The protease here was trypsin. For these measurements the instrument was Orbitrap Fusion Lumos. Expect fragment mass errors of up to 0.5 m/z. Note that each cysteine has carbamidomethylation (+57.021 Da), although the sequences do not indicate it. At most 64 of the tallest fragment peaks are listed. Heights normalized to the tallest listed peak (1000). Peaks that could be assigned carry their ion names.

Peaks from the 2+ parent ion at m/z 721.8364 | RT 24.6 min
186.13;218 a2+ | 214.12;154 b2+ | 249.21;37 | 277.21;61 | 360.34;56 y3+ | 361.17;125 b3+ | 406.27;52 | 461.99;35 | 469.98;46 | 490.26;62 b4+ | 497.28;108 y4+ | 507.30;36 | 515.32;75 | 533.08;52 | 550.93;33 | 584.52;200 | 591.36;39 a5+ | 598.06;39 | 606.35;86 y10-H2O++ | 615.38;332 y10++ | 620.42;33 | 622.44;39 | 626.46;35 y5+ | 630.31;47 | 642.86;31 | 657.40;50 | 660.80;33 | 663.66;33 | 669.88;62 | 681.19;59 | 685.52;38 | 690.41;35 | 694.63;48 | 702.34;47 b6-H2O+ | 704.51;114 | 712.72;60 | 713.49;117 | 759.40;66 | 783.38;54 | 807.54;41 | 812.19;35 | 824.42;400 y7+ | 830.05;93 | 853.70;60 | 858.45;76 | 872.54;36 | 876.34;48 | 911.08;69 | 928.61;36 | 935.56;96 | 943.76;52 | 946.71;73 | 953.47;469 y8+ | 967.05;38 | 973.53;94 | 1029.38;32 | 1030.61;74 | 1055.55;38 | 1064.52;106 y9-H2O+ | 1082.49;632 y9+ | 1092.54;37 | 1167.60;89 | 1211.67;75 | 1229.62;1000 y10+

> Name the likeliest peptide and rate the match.
#1 NVFEETPEHANR 0.99